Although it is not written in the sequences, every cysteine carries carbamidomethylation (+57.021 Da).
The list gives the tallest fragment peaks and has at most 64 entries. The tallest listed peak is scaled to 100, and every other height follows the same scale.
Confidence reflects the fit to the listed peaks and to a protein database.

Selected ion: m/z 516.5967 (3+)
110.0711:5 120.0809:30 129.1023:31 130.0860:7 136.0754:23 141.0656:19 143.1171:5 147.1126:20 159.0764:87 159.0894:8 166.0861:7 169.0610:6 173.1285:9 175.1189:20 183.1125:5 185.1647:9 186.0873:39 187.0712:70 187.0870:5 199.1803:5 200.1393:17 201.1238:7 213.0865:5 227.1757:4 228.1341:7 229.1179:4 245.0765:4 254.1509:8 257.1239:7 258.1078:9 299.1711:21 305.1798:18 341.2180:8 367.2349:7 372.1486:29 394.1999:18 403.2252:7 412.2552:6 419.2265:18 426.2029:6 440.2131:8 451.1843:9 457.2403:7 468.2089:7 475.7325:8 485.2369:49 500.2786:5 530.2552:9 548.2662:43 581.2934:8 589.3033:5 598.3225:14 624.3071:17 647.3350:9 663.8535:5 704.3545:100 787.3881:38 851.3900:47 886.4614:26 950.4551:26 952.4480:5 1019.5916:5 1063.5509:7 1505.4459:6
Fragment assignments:
y1 +K	147.11
y3 +SA	305.18
y4 +N	419.23
y5 +E	548.27
y6 +V	647.34
y7 +G	704.35
y8 +M[+15.9949]	851.39
y8++	426.20
y9 +V	950.46
y9++	475.73
y10 +L	1063.55
b2 +DA	187.07
b3 +A	258.11
b4 +N	372.15
b5 +I	485.24
b6 +L	598.32
y1-H2O	129.10
y1-NH3	130.09
y2-H2O	200.14
y2-NH3	201.12
y5-H2O	530.26
y8-CH4SO	787.39
y8-CH4SO++	394.20
y9-CH4SO	886.46
b2-H2O	169.06
b5-NH3	468.21
b6-NH3	581.29
a2	159.08
a5	457.24
int(AN)	186.09
int(IL-CO)	199.18
int(IL)	227.18
int(NI)	228.13
int(VE)	229.12
int(AAN)	257.12
int(ANI)	299.17
int(NIL)	341.22
int(ANIL)	412.26
Potential peptides:
1. DAANILVM[+15.9949]GVENSAK | 0.99
Modifications: oxidation on M8
Elemental formula: C64H110N18O24S
Calculated mass: 1546.7661 Da
Mass error: +1.4 ppm
Explained intensity: 78%
Bond coverage: 12 of 14
Protein match: Required for meiotic nuclear division protein 1 homolog (RMND1, Q9NWS8)
Position in protein: 205-219
Order taken from the database: D1-A2, S13-A14

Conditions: Organism of origin: Homo sapiens. Proteins were digested with trypsin. Method used for fragmentation: HCD.